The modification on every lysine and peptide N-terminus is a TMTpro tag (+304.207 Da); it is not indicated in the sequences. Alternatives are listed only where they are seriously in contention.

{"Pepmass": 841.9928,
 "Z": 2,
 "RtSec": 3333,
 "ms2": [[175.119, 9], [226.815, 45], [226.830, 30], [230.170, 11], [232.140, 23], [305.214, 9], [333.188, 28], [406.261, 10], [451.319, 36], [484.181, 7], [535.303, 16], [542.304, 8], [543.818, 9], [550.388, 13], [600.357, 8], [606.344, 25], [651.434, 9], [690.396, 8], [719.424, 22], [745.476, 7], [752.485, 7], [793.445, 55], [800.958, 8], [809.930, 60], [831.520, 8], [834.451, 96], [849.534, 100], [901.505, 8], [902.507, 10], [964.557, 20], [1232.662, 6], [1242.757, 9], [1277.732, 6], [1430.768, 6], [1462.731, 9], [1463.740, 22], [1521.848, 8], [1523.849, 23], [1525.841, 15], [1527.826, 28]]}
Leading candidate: TEAIDPTTVK (0.99)
Formula: C62[13C]14H129N13[15N]4O24; Cleavages seen: 9 of 9; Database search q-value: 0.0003; Order taken from the database: none
Peak identities: 305.214 -> cleaved tag, 406.261 -> b1, 451.319 -> y1, 535.303 -> b2, 550.388 -> y2, 606.344 -> b3, 651.434 -> y3, 719.424 -> b4, 752.485 -> y4, 831.520 -> y5-H2O, 834.451 -> b5, 849.534 -> y5, 964.557 -> y6, 1232.662 -> b9, 1277.732 -> y9

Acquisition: The protein sample was treated with trypsin for digestion. Tandem mass spectra were obtained on Orbitrap Fusion Lumos.